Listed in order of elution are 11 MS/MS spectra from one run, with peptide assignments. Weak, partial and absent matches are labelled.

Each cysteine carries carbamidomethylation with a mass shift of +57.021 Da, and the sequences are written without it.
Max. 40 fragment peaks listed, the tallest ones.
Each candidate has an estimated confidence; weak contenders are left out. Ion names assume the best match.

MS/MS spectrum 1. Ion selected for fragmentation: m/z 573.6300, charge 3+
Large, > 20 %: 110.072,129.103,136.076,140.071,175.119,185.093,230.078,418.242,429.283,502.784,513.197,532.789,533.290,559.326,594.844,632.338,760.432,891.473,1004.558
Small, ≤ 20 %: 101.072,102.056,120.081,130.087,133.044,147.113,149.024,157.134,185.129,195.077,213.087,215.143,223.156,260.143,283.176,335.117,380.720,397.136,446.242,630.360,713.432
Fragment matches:
175.12 y_1 +R
418.24 y_3 +KD
632.34 y_5 +VD
760.43 y_6 +K
380.72 y_6++
891.47 y_7 +M
446.24 y_7++
1004.56 y_8 +I
502.78 y_8++
559.33 y_9++ +I
594.84 y_10++ +A
630.36 y_11++ +A
213.09 b_2-H2O
513.20 b_5-H2O
102.06 a_1
Peptide candidates:
1. ETDNAAIIMKVDKDR [very strong, 99%]
Chemical formula: C71H123N21O26S
Theoretical neutral mass: 1717.8669 Da
Precursor mass error: +0.7 ppm

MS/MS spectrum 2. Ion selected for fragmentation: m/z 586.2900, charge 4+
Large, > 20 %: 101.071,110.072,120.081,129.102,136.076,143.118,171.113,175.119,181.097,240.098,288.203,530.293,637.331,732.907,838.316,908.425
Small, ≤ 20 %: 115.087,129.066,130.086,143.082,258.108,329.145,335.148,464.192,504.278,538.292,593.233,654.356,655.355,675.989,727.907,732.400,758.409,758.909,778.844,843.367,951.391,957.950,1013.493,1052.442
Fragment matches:
175.12 y_1 +R
335.15 y_2 +C
464.19 y_3 +E
593.23 y_4 +E
838.32 y_6 +NM
951.39 y_7 +I
1052.44 y_8 +T
908.43 y_14++
957.95 y_15++ +V
171.11 b_2 +VA
778.84 y_12-H2O++
843.37 y_13-NH3++
504.28 b_9-NH3++
637.33 b_11-NH3++
143.12 a_2
240.10 internal EQ-H2O
258.11 internal EQ
329.15 internal AEQ
101.07 immonium Q
110.07 immonium H
Peptide candidates:
1. VAEQVLQQKEHTINMEECR [strong, 90%]
Chemical formula: C96H160N30O34S2
Theoretical neutral mass: 2341.1155 Da
Precursor mass error: +6.6 ppm

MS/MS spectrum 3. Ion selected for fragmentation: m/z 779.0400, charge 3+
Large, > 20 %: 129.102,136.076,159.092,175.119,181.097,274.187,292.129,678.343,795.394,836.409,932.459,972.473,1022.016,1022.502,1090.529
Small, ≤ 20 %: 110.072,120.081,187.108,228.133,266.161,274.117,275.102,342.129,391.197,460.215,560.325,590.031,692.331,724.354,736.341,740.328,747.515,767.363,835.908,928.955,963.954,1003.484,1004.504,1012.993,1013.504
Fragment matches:
175.12 y_1 +R
274.19 y_2 +V
724.35 y_6
795.39 y_7 +A
932.46 y_8 +H
1003.48 y_9 +A
1090.53 y_10 +S
678.34 y_12++ +HK
835.91 y_15++ +SLD
928.96 y_16++ +W
972.47 y_17++ +S
1022.02 y_18++ +V
292.13 b_2 +YQ
391.20 b_3 +V
963.95 y_17-NH3++
1012.99 y_18-H2O++
1013.50 y_18-NH3++
274.12 b_2-H2O
275.10 b_2-NH3
460.22 b_4-H2O
187.11 internal VS
228.13 internal QV
266.16 internal HK
110.07 immonium H
136.08 immonium Y
159.09 immonium W
836.41 y_15++ iso1
Peptide candidates:
1. YQVSWSLDHKSAHAGTYEVR isolated at M+1 [strong, 90%]
Chemical formula: C104H152N30O32
Theoretical neutral mass: 2333.1189 Da

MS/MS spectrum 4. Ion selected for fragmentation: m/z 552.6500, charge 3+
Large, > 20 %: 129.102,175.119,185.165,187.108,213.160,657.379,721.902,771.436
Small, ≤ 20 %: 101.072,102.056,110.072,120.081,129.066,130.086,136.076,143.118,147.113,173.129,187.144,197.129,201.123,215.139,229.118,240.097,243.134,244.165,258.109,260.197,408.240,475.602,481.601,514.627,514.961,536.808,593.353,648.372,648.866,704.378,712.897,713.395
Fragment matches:
175.12 y_1 +R
408.24 y_6++
536.81 y_8++ +KE
593.35 y_9++ +L
657.38 y_10++ +Q
721.90 y_11++ +E
481.60 y_11+++
771.44 y_12++ +V
514.63 y_12+++
213.16 b_2 +LV
648.37 y_10-H2O++
648.87 y_10-NH3++
712.90 y_11-H2O++
713.40 y_11-NH3++
185.17 a_2
201.12 internal VE-CO
215.14 internal EL-CO
229.12 internal VE
240.10 internal EQ-H2O
243.13 internal EL
258.11 internal EQ
101.07 immonium Q
102.06 immonium E
514.96 y_12+++ iso1
Peptide candidates:
1. LVEQLKEERELLR isolated at M+1 [strong, 90%]
Chemical formula: C72H127N21O23
Theoretical neutral mass: 1653.9414 Da

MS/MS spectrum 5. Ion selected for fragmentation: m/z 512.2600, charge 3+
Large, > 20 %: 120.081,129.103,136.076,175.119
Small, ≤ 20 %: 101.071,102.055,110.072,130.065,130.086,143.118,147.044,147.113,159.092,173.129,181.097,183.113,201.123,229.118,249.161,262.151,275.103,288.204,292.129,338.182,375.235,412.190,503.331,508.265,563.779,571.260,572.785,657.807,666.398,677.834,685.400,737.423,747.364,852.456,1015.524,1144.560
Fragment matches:
175.12 y_1 +R
262.15 y_2 +S
375.24 y_3 +L
503.33 y_4 +K
666.40 y_5 +Y
852.46 y_7 +DA
1015.52 y_8 +Y
508.27 y_8++
1144.56 y_9 +E
572.79 y_9++
292.13 b_2 +YQ
563.78 y_9-H2O++
677.83 y_11-NH3++
275.10 b_2-NH3
173.13 internal LS-CO
183.11 internal LS-H2O
201.12 internal LS
229.12 internal VE
101.07 immonium Q
102.06 immonium E
136.08 immonium Y
Peptide candidates:
1. YQVEYDAYKLSR [strong, 90%]
Chemical formula: C70H103N17O22
Theoretical neutral mass: 1533.7464 Da
Precursor mass error: +7.7 ppm

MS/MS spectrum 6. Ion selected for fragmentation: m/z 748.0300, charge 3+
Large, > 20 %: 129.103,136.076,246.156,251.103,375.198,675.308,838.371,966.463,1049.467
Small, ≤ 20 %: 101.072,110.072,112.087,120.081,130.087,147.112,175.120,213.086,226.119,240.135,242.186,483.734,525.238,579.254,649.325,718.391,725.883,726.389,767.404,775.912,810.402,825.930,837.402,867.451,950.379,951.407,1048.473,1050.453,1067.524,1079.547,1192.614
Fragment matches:
175.12 y_1 +R
246.16 y_2 +A
375.20 y_3 +E
675.31 y_6 +NAD
838.37 y_7 +Y
966.46 y_8 +K
483.73 y_8++
1079.55 y_9 +L
1192.61 y_10 +I
950.38 b_8
1049.47 b_9 +V
525.24 b_9++
251.10 a_2
242.19 internal LK
101.07 immonium Q
112.09 immonium R-NH3
136.08 immonium Y
Peptide candidates:
1. DYQDNKADVILKYNADEAR isolated at M+1 [strong, 90%]
Chemical formula: C96H149N27O35
Theoretical neutral mass: 2240.0709 Da

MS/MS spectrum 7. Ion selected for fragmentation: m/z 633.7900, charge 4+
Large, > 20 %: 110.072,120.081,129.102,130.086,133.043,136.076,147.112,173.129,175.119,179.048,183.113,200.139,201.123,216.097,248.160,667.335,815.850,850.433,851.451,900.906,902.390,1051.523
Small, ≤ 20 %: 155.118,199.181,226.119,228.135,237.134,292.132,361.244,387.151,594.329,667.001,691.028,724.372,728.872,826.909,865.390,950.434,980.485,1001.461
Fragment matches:
147.11 y_1 +K
902.39 y_7
815.85 y_13++
865.39 y_14++ +V
900.91 y_15++ +A
950.43 y_16++ +V
228.14 b_2 +NL
129.10 y_1-H2O
130.09 y_1-NH3
200.14 a_2
110.07 immonium H
133.04 immonium C(cam)
136.08 immonium Y
Peptide candidates:
1. NLDSTTVAVHGEEIYCKSCYGK isolated at M+1 [weak, 55%]
2. N[Deamidated]LDSTTVAVHGEEIYCKSCYGK [very weak, 35%]
Either deamidation, or the instrument picked a heavier isotope.

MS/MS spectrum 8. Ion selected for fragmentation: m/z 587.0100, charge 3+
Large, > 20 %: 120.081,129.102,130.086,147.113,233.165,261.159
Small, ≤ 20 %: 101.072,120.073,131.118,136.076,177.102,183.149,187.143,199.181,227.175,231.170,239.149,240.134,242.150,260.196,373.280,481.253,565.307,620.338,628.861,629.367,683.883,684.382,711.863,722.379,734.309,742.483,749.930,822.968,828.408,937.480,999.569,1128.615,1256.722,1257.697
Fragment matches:
147.11 y_1 +K
260.20 y_2 +L
373.28 y_3 +I
187.14 y_3++
742.48 y_6 +LQQ
999.57 y_8 +EQ
1128.62 y_9 +E
1256.72 y_10 +K
628.86 y_10++
822.97 y_13++ +FIQ
261.16 b_2 +LF
565.31 b_9++
1257.70 b_10 +Q
749.93 b_12++ +QI
129.10 y_1-H2O
130.09 y_1-NH3
683.88 y_11-H2O++
620.34 b_10-H2O++
684.38 b_11-H2O++
233.17 a_2
199.18 internal IL-CO
227.18 internal IL
242.15 internal IQ
101.07 immonium Q
120.08 immonium F
629.37 y_10++ iso1
Peptide candidates:
1. LFIQKEEQLQQILK isolated at M+1 [strong, 90%]
Chemical formula: C81H136N20O23
Theoretical neutral mass: 1757.0087 Da

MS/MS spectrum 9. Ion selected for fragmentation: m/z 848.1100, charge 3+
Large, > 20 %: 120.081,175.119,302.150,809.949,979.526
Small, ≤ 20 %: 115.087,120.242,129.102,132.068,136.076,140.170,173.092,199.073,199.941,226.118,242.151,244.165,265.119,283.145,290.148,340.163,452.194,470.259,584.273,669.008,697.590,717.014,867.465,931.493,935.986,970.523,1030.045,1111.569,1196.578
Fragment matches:
175.12 y_1 +R
290.15 y_2 +D
809.95 y_15++
979.53 y_18++ +PQN
1030.05 y_19++ +T
1111.57 y_20++ +Y
173.09 b_2 +AT
584.27 b_5 +FYT
970.52 y_18-H2O++
302.15 b_3-H2O
226.12 internal PQ
265.12 internal YT
340.16 internal PQN
120.08 immonium F
136.08 immonium Y
Peptide candidates:
1. ATFYTPQNPSSLAPAPLRPLEDR isolated at M+1 [strong, 90%]
Chemical formula: C114H177N31O35
Theoretical neutral mass: 2540.3023 Da

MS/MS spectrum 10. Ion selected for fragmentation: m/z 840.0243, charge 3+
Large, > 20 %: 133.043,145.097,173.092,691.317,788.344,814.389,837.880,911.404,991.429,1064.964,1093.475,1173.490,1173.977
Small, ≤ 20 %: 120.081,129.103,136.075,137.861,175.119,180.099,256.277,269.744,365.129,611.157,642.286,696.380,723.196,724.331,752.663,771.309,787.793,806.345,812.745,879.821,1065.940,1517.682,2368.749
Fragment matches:
175.12 y_1 +R
691.32 y_6
806.35 y_7 +D
642.29 y_11++
788.34 y_13++ +EY
837.88 y_14++ +V
991.43 y_16++ +CF
1064.96 y_17++ +F
1093.48 y_18++ +G
1173.49 y_19++ +C
173.09 b_2 +TA
145.10 a_2
365.13 internal CGF
120.08 immonium F
133.04 immonium C(cam)
136.08 immonium Y
Peptide candidates:
1. TACGFCFVEYYSRADAENAMR [very strong, 99%]
Chemical formula: C107H156N30O35S3
Theoretical neutral mass: 2517.0512 Da
Precursor mass error: -0.0 ppm

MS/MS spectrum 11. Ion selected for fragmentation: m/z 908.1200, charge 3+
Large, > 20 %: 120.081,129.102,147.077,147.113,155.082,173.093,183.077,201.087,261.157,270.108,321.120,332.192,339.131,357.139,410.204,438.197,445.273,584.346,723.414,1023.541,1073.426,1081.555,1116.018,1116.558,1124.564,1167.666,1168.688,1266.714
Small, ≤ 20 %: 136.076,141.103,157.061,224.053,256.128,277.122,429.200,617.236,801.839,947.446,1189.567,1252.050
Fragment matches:
147.11 y_1 +K
261.16 y_2 +N
332.19 y_3 +A
445.27 y_4 +I
1167.67 y_10
584.35 y_10++
1023.54 y_17++
1124.56 y_19++ +SD
201.09 b_2 +EA
129.10 y_1-H2O
183.08 b_2-H2O
270.11 b_3-H2O
357.14 b_4-H2O
173.09 a_2
723.41 internal PNRIIE
120.08 immonium F
Peptide candidates:
1. EASSVSDFNQNFEVPNRIIEIANK isolated at M+1 [strong, 90%]
Chemical formula: C118H185N33O41
Theoretical neutral mass: 2720.3406 Da

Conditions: Organism(s): Homo sapiens. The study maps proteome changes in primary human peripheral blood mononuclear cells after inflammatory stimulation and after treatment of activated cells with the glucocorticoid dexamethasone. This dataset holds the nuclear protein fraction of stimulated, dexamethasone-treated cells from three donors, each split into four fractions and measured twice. Enzyme used for proteolysis: trypsin. The fragmentation method was HCD.